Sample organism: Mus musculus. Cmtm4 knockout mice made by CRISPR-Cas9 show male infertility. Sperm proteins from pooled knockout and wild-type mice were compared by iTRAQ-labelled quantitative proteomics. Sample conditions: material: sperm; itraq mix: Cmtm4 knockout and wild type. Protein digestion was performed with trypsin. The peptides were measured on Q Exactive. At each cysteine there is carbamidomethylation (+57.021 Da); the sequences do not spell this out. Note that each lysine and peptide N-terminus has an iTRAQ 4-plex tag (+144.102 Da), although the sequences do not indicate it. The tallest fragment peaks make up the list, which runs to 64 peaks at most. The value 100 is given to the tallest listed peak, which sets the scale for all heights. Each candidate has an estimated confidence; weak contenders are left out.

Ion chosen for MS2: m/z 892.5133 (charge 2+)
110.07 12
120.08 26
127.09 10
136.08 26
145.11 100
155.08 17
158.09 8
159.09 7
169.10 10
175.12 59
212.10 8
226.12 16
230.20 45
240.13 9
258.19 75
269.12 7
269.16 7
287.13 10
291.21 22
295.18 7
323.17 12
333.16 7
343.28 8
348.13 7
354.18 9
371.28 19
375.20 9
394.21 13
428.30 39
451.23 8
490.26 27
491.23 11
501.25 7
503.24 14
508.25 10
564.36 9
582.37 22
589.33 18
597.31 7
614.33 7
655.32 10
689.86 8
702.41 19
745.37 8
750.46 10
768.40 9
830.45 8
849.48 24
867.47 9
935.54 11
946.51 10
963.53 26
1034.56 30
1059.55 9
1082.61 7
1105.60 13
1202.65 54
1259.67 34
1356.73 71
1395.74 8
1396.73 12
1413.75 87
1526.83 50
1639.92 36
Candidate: LLGPGPAANFLVSVER
P(correct): 99%
Modifications: only the fixed ones | Elemental formula: C79[13C]3H134N21[15N]O22 | Precursor error: +0.4 ppm | Share of listed intensity explained: 82% | Bonds covered: 13 of 15 | Observed mass: 1783.012 Da
Assigned peaks:
* 120.08 = F immonium
* 127.09 = internal GP-CO
* 145.11 = cleaved tag
* 155.08 = internal GP
* 158.09 = y1-NH3
* 169.10 = internal PA
* 175.12 = y1
* 212.10 = internal GPG
* 226.12 = internal GPA
* 230.20 = a1
* 240.13 = internal PAA
* 258.19 = b1
* 287.13 = y2-NH3
* 323.17 = internal PGPA
* 333.16 = internal ANF
* 343.28 = a2
* 354.18 = internal PAAN
* 371.28 = b2
* 375.20 = internal NFL
* 394.21 = internal PGPAA
* 428.30 = b3
* 490.26 = y4
* 501.25 = internal PAANF
* 508.25 = internal PGPAAN
* 564.36 = b5-H2O
* 582.37 = b5
* 589.33 = y5
* 614.33 = internal PAANFL
* 702.41 = y6
* 750.46 = b7
* 849.48 = y7
* 935.54 = b9
* 946.51 = y8-NH3
* 963.53 = y8
* 1034.56 = y9
* 1082.61 = b10
* 1105.60 = y10
* 1202.65 = y11
* 1259.67 = y12
* 1356.73 = y13
* 1395.74 = y14-H2O
* 1396.73 = y14-NH3
* 1413.75 = y14
* 1526.83 = y15